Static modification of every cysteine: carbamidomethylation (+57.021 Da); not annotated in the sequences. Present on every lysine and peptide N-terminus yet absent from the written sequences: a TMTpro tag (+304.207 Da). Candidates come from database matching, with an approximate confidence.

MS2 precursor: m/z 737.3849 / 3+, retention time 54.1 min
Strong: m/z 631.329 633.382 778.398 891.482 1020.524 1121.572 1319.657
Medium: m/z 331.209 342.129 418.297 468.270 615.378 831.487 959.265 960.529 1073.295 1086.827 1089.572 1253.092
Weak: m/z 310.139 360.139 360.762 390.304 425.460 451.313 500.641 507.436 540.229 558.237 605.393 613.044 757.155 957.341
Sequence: IQSPTEETEIFYHRGV
Reliability: confident
Mods: only the fixed ones; Calculated monoisotopic mass: 2209.1340 Da; Mass error: -0.5 ppm; Share of listed intensity explained: 84%; Taxon: Homo sapiens; Order not fixed by the main ion series: Q2-S3, P4-T5, R14-V16
Fragment assignments: 331.21 y3+, 468.27 y4+, 631.33 y5+, 778.40 y6+, 891.48 y7+, 1020.52 y8+, 1121.57 y9+, 418.30 b1+, 633.38 b3+, 831.49 b5+, 960.53 b6+, 1089.57 b7+, 1319.66 b9+, 615.38 b3-H2O+, 390.30 a1+, 605.39 a3+, 342.13 int. TEE-H2O, 360.14 int. TEE, 558.24 int. PTEET

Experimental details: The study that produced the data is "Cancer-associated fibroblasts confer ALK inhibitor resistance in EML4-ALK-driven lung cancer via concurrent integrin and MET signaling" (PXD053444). Species: Homo sapiens. Recorded for this sample: run type: fraction series; extract: whole proteome (no phospho-enrichment); tmt channels: vehicle (DMSO) or ALK inhibitor (AL1), monoculture or coculture with fibroblasts, 4 replicates each; fraction: 09. Proteins were digested with trypsin. Instrument used: Q Exactive.